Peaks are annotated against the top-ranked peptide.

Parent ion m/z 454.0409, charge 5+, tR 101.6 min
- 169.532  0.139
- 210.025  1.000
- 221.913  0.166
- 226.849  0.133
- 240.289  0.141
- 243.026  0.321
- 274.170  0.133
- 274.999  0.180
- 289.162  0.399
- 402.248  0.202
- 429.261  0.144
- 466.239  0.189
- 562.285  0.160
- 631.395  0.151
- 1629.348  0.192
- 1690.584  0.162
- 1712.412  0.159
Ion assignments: y3 at 289.162, y4 at 402.248, y5 at 562.285
Sequence: TADNRIIDHIQAVKEC[+57.0215]IGGR
How sure: 0.60
Precursor neutral mass: 2265.168 Da

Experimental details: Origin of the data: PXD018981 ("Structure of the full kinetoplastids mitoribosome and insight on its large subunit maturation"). Species listed for the study: Leishmania tarentolae and Trypanosoma cruzi cruzi. The peptides come from proteins digested with trypsin. Acquired on Q Exactive.